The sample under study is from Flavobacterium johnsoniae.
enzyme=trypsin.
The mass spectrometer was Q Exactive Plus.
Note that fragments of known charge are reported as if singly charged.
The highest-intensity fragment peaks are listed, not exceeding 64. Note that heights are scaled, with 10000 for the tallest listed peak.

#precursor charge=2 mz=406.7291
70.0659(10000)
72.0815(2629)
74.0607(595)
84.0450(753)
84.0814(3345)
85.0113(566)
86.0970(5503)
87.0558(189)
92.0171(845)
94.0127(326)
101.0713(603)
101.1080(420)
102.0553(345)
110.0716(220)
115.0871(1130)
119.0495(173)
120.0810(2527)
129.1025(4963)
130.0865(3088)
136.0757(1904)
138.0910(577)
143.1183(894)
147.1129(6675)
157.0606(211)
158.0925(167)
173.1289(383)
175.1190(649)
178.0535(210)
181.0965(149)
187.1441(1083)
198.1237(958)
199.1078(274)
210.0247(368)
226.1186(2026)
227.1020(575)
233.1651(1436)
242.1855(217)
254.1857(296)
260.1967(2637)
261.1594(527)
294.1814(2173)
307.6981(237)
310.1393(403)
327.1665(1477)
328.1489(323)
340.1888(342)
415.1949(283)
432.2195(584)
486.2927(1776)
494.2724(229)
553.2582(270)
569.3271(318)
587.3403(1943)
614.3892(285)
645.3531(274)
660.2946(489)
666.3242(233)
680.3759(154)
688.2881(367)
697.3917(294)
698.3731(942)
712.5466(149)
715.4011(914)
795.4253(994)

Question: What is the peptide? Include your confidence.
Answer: PQTPEIK, good / PQTPELK, speculative

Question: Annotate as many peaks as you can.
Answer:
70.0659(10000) immonium P
72.0815(2629) ?
74.0607(595) immonium T
84.0450(753) immonium E-H2O
84.0814(3345) immonium K-NH3
85.0113(566) ?
86.0970(5503) immonium L/I
87.0558(189) ?
92.0171(845) ?
94.0127(326) ?
101.0713(603) immonium Q
101.1080(420) immonium K
102.0553(345) immonium E
110.0716(220) ?
115.0871(1130) ?
119.0495(173) ?
120.0810(2527) ?
129.1025(4963) y_1-H2O
130.0865(3088) y_1-NH3
136.0757(1904) ?
138.0910(577) ?
143.1183(894) ?
147.1129(6675) y_1
157.0606(211) ?
158.0925(167) ?
173.1289(383) ?
175.1190(649) ?
178.0535(210) ?
181.0965(149) TP-H2O internal
187.1441(1083) ?
198.1237(958) a_2
199.1078(274) TP internal
210.0247(368) ?
226.1186(2026) b_2
227.1020(575) PE internal
233.1651(1436) ?
242.1855(217) y_2-H2O
254.1857(296) ?
260.1967(2637) y_2
261.1594(527) ?
294.1814(2173) ?
307.6981(237) ?
310.1393(403) b_3-NH3
327.1665(1477) b_3
328.1489(323) TPE internal
340.1888(342) PEI internal
415.1949(283) ?
432.2195(584) ?
486.2927(1776) y_4
494.2724(229) ?
553.2582(270) b_5
569.3271(318) y_5-H2O
587.3403(1943) y_5
614.3892(285) ?
645.3531(274) ?
660.2946(489) ?
666.3242(233) ?
680.3759(154) ?
688.2881(367) ?
697.3917(294) y_6-H2O
698.3731(942) y_6-NH3
712.5466(149) ?
715.4011(914) y_6
795.4253(994) ?

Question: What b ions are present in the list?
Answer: b2, b3 and b5.

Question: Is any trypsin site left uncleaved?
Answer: No missed cleavages.

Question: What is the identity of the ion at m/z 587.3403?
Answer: The signal at m/z 587.3403 corresponds to y_5, namely the last 5 residues (TPEIK), charge 1+.

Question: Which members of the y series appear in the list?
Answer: y1, y2, y4, y5 and y6.